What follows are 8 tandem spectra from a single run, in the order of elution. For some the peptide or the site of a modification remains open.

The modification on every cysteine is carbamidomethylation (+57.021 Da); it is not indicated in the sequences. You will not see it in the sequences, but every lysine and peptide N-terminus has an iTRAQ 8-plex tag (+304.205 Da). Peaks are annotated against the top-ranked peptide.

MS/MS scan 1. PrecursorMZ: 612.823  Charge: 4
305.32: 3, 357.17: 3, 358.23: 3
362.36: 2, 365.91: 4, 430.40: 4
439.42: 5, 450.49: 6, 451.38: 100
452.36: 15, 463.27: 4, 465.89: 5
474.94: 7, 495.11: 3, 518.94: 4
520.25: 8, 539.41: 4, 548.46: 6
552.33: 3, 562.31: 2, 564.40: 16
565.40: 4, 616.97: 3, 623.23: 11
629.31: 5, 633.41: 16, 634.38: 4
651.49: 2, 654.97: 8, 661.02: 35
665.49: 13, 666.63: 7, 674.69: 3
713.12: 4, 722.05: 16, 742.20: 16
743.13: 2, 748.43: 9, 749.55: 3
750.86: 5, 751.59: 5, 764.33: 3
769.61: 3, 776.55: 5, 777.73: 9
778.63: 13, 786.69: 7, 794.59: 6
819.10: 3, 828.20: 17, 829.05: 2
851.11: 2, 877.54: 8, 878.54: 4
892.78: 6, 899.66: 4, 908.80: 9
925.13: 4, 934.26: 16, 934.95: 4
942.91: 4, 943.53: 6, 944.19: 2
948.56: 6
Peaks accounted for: {"y1": 451.38, "b12²⁺": 828.20, "b10²⁺": 722.05, "b14-H2O²⁺": 934.26, "b4": 633.41, "y2": 564.40, "y1 isotope": 452.36, "y3": 665.49, "b11²⁺": 778.63, "y12²⁺": 908.80, "b5": 748.43, "b3": 520.25, "b6": 877.54, "y3 isotope": 666.63, "b7": 948.56, "y4": 794.59, "y4-H2O": 776.55, "b4 isotope": 634.38, "y2 isotope": 565.40, "b2": 463.27, "b6 isotope": 878.54, "b5 isotope": 749.55, "y11²⁺": 851.11}
Best candidate: GTGLDEAM[Oxidation]EW[Dioxidation]LVETLK (strong)
Modifications: oxidation on M8 and dioxidation on W10 | Protein: ADP-ribosylation factor-like protein 1 (Arl1, P61212) | Residues the ladder does not order: G1-T2, M8-W10

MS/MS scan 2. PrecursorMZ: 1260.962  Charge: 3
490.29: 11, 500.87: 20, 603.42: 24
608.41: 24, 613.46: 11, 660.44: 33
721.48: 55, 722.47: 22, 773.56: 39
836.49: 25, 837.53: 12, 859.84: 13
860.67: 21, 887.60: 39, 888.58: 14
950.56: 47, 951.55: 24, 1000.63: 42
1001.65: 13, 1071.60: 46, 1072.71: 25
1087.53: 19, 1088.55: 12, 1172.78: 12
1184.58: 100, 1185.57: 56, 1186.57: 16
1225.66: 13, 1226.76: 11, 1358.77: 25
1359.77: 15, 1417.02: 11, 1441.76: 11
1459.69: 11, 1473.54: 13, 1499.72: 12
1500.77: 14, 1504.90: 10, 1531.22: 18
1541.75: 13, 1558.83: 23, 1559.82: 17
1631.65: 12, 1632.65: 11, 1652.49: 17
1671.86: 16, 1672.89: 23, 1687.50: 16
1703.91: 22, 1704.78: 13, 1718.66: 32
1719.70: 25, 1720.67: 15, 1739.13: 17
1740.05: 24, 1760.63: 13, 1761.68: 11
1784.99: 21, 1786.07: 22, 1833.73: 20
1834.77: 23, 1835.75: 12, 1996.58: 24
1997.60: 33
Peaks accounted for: {"y10": 1184.58, "y10 isotope": 1185.57, "y6": 721.48, "y8": 950.56, "b9": 1071.60, "b8": 1000.63, "b7": 887.60, "b6": 773.56, "b5": 660.44, "y14": 1718.66, "y7": 836.49, "y14 isotope": 1719.70, "b9 isotope": 1072.71, "b12": 1358.77, "y5": 608.41, "y8 isotope": 951.55, "b4": 603.42, "b14": 1558.83, "y15 isotope": 1834.77, "y6 isotope": 722.47, "b16 isotope": 1786.07, "b16": 1784.99, "y15": 1833.73, "b8²⁺": 500.87, "y9": 1087.53, "b26²⁺": 1531.22, "b14 isotope": 1559.82, "b15": 1671.86, "b12 isotope": 1359.77, "b7 isotope": 888.58, "y12-NH3 isotope": 1500.77, "b11-H2O": 1225.66, "b8 isotope": 1001.65, "y14²⁺": 859.84, "b25²⁺": 1473.54, "b30²⁺": 1760.63, "y12-NH3": 1499.72, "y13": 1631.65, "b10": 1172.78, "y9 isotope": 1088.55, "y7 isotope": 837.53, "b13": 1459.69, "b3": 490.29, "b13-H2O": 1441.76, "y13 isotope": 1632.65, "y26²⁺": 1504.90}
Best candidate: AGGLGINLATADTVIIYDSDW[Dioxidation]NPHNDIQAFSR (strong)
Modifications: dioxidation on W21 | Residues the ladder does not order: A1-G3, A11-D12, D20-N22, Q28-F30, S31-R32

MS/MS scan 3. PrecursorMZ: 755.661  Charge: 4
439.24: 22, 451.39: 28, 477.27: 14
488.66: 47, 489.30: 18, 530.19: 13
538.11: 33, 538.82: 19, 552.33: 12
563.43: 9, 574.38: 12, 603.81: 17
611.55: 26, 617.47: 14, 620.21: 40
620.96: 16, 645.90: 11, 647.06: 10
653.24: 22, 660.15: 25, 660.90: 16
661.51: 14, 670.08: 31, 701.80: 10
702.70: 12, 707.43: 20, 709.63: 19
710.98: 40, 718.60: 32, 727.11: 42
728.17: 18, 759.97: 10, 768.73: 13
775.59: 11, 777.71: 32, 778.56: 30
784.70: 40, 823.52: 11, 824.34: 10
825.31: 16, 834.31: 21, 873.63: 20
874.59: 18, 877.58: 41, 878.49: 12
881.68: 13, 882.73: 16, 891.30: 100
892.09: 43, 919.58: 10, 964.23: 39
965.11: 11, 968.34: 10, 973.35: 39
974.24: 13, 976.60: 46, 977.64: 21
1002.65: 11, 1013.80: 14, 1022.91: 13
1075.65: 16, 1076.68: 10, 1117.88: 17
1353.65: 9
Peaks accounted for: {"b14²⁺ or y13²⁺": 891.30, "b7": 976.60, "y10²⁺": 727.11, "b6": 877.58, "b12²⁺": 784.70, "y14²⁺": 973.35, "y11²⁺": 777.71, "y9²⁺": 670.08, "y1": 451.39, "y12²⁺": 834.31, "b7 isotope": 977.64, "b4": 707.43, "b2-H2O": 489.30, "b8": 1075.65, "y3-H2O": 617.47, "y15²⁺": 1022.91, "y2": 552.33, "b6 isotope": 878.49, "b12-H2O²⁺": 775.59, "b8 isotope": 1076.68, "y7²⁺": 563.43}
Best candidate: DSTVAVVVYDITNVNSFQQT[Dehydrated]TK (moderate) / DSTVAVVVYDITNVNS[Dehydrated]FQQTTK (very weak) / DSTVAVVVYDITNVNSFQQTT[Dehydrated]K (very weak) / DSTVAVVVYDIT[Dehydrated]NVNSFQQTTK (very weak)

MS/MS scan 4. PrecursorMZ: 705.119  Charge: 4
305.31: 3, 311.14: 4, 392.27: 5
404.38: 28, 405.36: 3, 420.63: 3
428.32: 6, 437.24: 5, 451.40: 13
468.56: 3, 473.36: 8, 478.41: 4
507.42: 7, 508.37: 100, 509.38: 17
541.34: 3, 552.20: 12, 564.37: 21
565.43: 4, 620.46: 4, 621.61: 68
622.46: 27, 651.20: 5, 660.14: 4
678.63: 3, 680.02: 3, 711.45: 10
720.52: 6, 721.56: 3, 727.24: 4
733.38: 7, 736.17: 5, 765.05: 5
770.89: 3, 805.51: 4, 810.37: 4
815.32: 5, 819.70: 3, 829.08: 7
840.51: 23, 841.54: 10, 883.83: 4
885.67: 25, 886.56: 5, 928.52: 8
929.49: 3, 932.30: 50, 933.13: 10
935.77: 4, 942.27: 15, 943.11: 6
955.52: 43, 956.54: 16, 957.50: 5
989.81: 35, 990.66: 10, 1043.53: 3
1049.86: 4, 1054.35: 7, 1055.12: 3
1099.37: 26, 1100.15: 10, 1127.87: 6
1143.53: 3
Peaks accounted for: {"y2": 508.37, "y3": 621.61, "y13²⁺": 932.30, "b5": 955.52, "y14²⁺": 989.81, "b1": 404.38, "y3 isotope": 622.46, "b15²⁺": 1099.37, "b11²⁺": 885.67, "b4": 840.51, "b2": 564.37, "y2 isotope": 509.38, "b5 isotope": 956.54, "b12²⁺": 942.27, "y1": 451.40, "b4 isotope": 841.54, "b3": 711.45, "y15²⁺": 1054.35, "b10²⁺": 829.08, "y4": 720.52, "y16²⁺": 1127.87, "b9²⁺": 765.05, "y6": 935.77, "b2 isotope": 565.43, "b1 isotope": 405.36, "y4 isotope": 721.56}
Best candidate: VCFEDPEW[Dioxidation]EQLISQVLGK (strong)
Modifications: dioxidation on W8 | Protein: Myb-binding protein 1A (Mybbp1a, O35821) | Residues the ladder does not order: P6-E9, S13-Q14

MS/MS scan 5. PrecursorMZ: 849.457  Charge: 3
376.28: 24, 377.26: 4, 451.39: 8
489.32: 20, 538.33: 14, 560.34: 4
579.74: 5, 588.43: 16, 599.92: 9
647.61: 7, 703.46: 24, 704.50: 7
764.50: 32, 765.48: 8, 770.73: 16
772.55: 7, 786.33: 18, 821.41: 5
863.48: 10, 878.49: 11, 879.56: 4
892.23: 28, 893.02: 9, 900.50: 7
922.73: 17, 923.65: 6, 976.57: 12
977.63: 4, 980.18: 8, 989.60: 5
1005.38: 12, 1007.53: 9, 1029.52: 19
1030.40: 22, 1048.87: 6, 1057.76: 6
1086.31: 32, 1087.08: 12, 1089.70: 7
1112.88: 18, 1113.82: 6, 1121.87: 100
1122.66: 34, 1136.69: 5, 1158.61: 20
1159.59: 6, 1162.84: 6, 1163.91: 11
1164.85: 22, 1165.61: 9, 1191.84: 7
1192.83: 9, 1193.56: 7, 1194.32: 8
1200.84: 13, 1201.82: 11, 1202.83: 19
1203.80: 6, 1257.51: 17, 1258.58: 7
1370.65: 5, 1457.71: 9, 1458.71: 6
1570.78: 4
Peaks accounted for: {"y4": 764.50, "y16²⁺": 1086.31, "b13²⁺": 892.23, "b1": 376.28, "b4": 703.46, "y7": 1158.61, "b2": 489.32, "y15²⁺": 1029.52, "y11²⁺": 786.33, "y13²⁺": 922.73, "y8": 1257.51, "b3": 588.43, "b11²⁺": 770.73, "y2": 538.33, "b6": 976.57, "b15²⁺": 1005.38, "y5": 878.49, "b5": 863.48, "y6": 1007.53, "y10": 1457.71, "y14²⁺": 980.18, "y4 isotope": 765.48, "y1": 451.39, "y8 isotope": 1258.58, "b4 isotope": 704.50, "b7": 1089.70, "y7 isotope": 1159.59, "y10 isotope": 1458.71, "y9": 1370.65, "y6-H2O": 989.60, "y5 isotope": 879.56, "a3": 560.34, "y11": 1570.78, "b1 isotope": 377.26, "b6 isotope": 977.63}
Best candidate: AIVDCIISIVEENPESK plus a sodium ion in place of a proton (+21.982 Da), site not determined (strong)
Protein: Coatomer subunit gamma-2 (Copg2, D4ABY2)

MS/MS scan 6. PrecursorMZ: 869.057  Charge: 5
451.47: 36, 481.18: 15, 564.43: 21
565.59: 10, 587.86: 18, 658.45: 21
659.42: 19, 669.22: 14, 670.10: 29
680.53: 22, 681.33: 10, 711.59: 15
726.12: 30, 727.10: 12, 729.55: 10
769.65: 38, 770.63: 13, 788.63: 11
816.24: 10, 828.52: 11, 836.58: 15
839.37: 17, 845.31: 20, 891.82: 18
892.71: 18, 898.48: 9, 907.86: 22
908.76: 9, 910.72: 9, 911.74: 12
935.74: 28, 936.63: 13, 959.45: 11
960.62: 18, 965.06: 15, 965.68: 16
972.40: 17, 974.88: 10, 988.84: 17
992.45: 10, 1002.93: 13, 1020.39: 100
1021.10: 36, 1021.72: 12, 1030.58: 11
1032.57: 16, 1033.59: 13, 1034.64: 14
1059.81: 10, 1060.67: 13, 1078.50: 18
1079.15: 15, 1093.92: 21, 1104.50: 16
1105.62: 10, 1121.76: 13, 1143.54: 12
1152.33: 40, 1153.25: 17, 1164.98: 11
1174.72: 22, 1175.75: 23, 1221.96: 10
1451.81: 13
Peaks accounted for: {"y15²⁺ or b17-H2O²⁺": 1020.39, "b19²⁺": 1152.33, "b11²⁺": 769.65, "y1": 451.47, "b10²⁺": 726.12, "y9²⁺": 670.10, "b8": 1174.72, "y2": 564.43, "b6": 960.62, "y3": 711.59, "b7": 1059.81, "y2 isotope": 565.59, "y5": 910.72}
Best candidate: LVTNEVVDYISGGGFSNVFPQPSYQEEAVAQFLK (strong)
Modifications: only the fixed ones | Protein: Tripeptidyl-peptidase 1 (Tpp1, Q9EQV6) | Residues the ladder does not order: L1-V6, Y9-I10, G12-F19, P20-Q25, E26-V29, A30-Q31

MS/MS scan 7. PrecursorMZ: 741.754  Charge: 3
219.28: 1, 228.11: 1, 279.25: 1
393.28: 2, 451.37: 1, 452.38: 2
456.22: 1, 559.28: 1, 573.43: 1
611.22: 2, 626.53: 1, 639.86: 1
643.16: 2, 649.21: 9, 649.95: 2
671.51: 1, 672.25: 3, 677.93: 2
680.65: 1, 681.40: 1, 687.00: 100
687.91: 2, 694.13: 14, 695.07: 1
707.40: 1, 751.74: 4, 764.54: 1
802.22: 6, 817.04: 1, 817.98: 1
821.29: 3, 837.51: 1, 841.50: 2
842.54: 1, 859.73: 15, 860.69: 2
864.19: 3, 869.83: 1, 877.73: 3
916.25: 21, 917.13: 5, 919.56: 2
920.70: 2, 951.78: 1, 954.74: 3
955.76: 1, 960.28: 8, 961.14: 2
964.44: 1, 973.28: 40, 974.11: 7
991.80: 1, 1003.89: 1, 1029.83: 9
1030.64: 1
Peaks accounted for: {"b12³⁺": 687.00, "b11²⁺": 973.28, "b10²⁺": 916.25, "b9²⁺": 859.73, "b6²⁺": 694.13, "b12²⁺": 1029.83, "b8²⁺": 802.22, "b7²⁺": 751.74, "y12-H2O²⁺": 877.73, "b5": 954.74, "b5 isotope": 955.76}
Best candidate: FFELIKDTDINIF (very strong)
Modifications: only the fixed ones | Protein: Cap-specific mRNA (nucleoside-2'-O-)-methyltransferase 1 (Cmtr1, Q5U2Z5) | Residues the ladder does not order: F1-I5

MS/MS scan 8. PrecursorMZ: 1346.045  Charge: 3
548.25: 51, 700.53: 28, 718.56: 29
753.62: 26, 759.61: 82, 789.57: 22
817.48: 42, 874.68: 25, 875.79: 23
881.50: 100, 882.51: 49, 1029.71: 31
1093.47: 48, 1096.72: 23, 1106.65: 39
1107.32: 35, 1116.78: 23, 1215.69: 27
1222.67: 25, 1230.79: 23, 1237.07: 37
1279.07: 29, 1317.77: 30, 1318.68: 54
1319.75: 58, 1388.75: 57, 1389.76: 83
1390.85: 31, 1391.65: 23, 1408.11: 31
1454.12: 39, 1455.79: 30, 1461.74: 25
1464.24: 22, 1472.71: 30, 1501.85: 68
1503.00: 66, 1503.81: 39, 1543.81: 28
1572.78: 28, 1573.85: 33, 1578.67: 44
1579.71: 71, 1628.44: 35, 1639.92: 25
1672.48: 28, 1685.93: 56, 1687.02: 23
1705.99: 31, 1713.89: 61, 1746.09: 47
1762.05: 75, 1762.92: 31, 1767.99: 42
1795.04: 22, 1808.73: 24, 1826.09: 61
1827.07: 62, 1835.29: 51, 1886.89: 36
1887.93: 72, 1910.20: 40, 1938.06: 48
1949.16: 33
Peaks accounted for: {"b6": 881.50, "y7": 759.61, "y14": 1501.85, "y14 isotope": 1503.00, "y13": 1388.75, "y16": 1685.93, "b3": 548.25, "b6 isotope": 882.51, "b8": 1093.47, "y26²⁺": 1578.67, "y15 isotope": 1573.85, "y23²⁺": 1408.11, "y12": 1317.77, "y24²⁺": 1472.71, "y15": 1572.78, "y8": 874.68, "b9": 1222.67, "y10": 1116.78, "y16 isotope": 1687.02, "y11": 1230.79}
Best candidate: GADM[Oxidation]SVPDEKGNPPLW[Dioxidation]LALASNLEDIASTLVR (very weak)

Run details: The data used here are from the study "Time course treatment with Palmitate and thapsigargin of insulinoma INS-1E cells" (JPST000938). The analysed material came from Rattus rattus. Sample details: material: INS-1E insulinoma cells; strain: INS-1E. Digest: trypsin. Acquired on LTQ Orbitrap Velos with CID. Fragment masses are of low resolution, good to about 0.5 m/z.